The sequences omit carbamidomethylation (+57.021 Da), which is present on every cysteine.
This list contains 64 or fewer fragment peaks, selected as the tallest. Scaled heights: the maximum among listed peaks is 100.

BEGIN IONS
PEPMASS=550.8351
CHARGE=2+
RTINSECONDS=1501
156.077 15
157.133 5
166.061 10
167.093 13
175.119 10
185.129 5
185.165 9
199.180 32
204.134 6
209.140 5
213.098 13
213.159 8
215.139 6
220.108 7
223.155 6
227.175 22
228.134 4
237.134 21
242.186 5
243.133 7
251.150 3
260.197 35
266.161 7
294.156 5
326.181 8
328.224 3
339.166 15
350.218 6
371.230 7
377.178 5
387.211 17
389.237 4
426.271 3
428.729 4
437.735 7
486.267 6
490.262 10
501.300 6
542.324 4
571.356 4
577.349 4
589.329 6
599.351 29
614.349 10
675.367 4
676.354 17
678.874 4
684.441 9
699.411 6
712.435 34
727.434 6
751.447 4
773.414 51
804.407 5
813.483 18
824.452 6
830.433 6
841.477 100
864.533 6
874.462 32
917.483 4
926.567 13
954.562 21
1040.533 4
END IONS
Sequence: VHINIVVIGH
Confidence: probable
Modifications: none
Mass error: +4.9 ppm
Explained intensity: 12%
Bonds covered: 7 of 9
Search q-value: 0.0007
Measured neutral mass: 1099.656 Da
Order taken from the database: N4-I5
Peak labels: 156.077 y1 +H, 213.098 y2 +G, 326.181 y3 +I, 751.447 y7, 864.533 y8 +I, 501.300 y9(2+) +H, 237.134 b2 +VH, 350.218 b3 +I, 577.349 b5 +NI, 209.140 a2, 542.324 precursor-17(2+)

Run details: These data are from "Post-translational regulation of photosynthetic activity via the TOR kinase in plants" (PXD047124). Source species: Nicotiana benthamiana. The sample: material: leaf; treatment: AZD-8055 (TOR inhibitor); dose: 10 µM. Proteolytic enzyme: trypsin. The spectra come from Q Exactive, and fragmentation was by HCD.